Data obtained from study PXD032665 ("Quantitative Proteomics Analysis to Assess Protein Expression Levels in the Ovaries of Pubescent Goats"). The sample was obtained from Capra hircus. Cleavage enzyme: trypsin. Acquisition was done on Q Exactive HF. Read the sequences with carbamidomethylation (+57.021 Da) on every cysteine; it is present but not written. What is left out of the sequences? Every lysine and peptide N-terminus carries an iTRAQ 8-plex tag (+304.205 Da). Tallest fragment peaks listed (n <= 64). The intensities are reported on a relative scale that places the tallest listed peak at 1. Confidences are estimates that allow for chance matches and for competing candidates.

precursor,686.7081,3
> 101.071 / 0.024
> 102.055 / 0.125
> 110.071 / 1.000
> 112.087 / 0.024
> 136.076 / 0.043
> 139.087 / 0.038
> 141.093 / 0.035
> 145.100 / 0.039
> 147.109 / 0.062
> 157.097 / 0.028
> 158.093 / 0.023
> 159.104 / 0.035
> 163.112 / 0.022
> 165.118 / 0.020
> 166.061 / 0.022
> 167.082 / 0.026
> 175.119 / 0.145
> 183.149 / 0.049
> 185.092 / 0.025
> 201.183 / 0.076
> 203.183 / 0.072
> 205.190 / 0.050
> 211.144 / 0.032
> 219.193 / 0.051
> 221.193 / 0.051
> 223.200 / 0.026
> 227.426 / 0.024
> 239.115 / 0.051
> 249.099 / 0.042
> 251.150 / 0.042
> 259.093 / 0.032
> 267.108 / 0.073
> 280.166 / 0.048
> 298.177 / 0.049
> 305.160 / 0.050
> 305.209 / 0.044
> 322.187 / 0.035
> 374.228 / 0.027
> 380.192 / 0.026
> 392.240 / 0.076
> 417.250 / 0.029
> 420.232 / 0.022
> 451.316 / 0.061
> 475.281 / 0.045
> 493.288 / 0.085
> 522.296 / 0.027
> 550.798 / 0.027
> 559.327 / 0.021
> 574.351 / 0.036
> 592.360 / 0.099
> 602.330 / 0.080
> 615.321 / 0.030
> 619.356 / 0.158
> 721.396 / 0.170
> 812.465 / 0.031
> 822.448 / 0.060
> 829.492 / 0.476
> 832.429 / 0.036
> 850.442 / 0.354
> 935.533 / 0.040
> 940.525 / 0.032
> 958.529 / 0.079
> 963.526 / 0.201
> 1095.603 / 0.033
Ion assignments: 175.12: y1 +R, 322.19: y2 +F, 522.30: y4 +SL, 619.36: y5 +P, 829.49: y7 +PI, 958.53: y8 +E, 1095.60: y9 +H, 392.24: b1 +S, 493.29: b2 +T, 592.36: b3 +V, 721.40: b4 +E, 850.44: b5 +E, 963.53: b6 +L, 550.80: b7^2 +H, 615.32: b8^2 +E, 158.09: y1-NH3, 305.16: y2-NH3, 602.33: y5-NH3, 812.47: y7-NH3, 940.53: y8-H2O, 475.28: b2-H2O, 574.35: b3-H2O, 832.43: b5-H2O, 822.45: a5, 935.53: a6, 157.10: internal PS-CO, 167.08: internal PS-H2O, 183.15: internal PI-CO, 185.09: internal PS, 211.14: internal PI, 239.12: internal HE-CO, 249.10: internal HE-H2O, 251.15: internal LH, 259.09: internal EE, 267.11: internal HE, 280.17: internal IPS-H2O, 298.18: internal IPS, 380.19: internal ELH, 102.06: imm(E), 110.07: imm(H), 112.09: imm(R-NH3)
Peptide: STVEELHEPIPSLFR (confident, 99%)
PTMs: only the fixed ones
Calculated mass: 2057.1100 Da
Mass error: -3.7 ppm
Matched intensity: 82%
Cleavages seen: 12 of 14
Stretches of unproven order: P9-I10, S12-L13